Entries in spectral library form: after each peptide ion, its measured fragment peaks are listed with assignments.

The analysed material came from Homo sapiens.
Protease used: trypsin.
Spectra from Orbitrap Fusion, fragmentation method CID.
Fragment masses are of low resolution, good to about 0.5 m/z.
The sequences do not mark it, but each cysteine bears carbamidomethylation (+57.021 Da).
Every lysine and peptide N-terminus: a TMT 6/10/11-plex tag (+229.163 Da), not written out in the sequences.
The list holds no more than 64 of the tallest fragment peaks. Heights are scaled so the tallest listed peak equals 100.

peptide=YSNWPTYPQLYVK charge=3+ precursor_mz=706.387
339.23(7.6%)
376.20(50.4%) "y1"
446.95(12.2%)
450.72(13.6%)
475.28(42.4%) "y2"
480.94(9.4%)
488.87(91.5%) "y6++"
505.38(9.6%)
506.20(9.4%)
530.88(8.1%)
562.41(65.5%) "b7-H2O++"
570.28(11.9%) "y7++"
571.55(7.7%) "b7++"
608.99(28.2%)
609.71(10.9%)
612.90(36.2%)
636.70(8.7%)
638.50(37.5%) "y3"
639.23(19.0%)
640.40(9.7%)
641.82(17.1%)
660.55(9.5%)
669.68(23.8%) "y9++"
681.63(9.6%)
683.86(15.1%) "b9++"
687.91(10.8%)
689.76(14.4%)
695.54(16.4%)
697.65(15.9%)
724.10(10.8%)
731.49(12.3%) "b10-H2O++"
740.23(51.0%) "b10++"
740.90(38.8%)
741.84(7.4%)
751.41(21.7%) "y4"
768.99(7.7%)
770.30(7.5%)
773.43(9.4%)
779.46(14.4%)
780.40(18.7%) "b4"
803.12(7.4%)
810.82(10.4%)
814.56(15.0%)
815.28(13.1%)
816.51(11.6%)
817.12(13.2%)
818.97(7.9%)
822.06(50.3%) "b11++"
862.38(16.2%)
871.62(100.0%) "b12++"
872.59(10.5%)
888.88(7.5%)
892.38(22.3%)
893.31(14.7%)
899.42(8.0%)
900.59(23.2%)
901.45(8.3%)
960.29(8.5%)
961.53(7.9%)
976.51(44.4%) "y6"
977.45(17.9%) "y6 isotope"
978.23(10.4%)
1141.59(60.6%) "b7"
1142.69(14.7%) "b7 isotope"
Confidence: 0.99